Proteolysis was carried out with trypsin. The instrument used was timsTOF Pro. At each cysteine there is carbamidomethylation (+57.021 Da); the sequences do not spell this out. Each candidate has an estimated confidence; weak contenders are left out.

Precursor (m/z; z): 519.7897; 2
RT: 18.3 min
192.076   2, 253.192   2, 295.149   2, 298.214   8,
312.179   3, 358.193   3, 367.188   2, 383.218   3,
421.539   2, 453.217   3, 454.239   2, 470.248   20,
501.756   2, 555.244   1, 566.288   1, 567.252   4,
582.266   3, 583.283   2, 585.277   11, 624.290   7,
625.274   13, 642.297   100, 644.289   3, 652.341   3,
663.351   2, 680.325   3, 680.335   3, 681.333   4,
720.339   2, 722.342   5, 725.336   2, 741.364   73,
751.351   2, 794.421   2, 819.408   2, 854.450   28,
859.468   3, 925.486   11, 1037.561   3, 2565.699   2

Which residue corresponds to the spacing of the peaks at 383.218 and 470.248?
gap=87.030; residue=serine (S); residue mass=87.032

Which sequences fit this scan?
LALVGDSAHR
Confidence: 0.99

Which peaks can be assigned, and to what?
312.179 y2
383.218 y3
470.248 y4
585.277 y5
642.297 y6
741.364 y7
854.450 y8
925.486 y9
298.214 b3
295.149 y2-NH3
453.217 y4-NH3
624.290 y6-H2O
625.274 y6-NH3
454.239 y9-H2O(2+)

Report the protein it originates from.
FAD-binding domain-containing protein (EDS130_LOCUS12133, A0A813Y1P6, Adineta ricciae), residues 295 to 304; it is shared, with other genes numbering 1.

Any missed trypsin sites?
Count: 0.

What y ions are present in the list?
y2, y3, y4, y5, y6, y7, y8 and y9.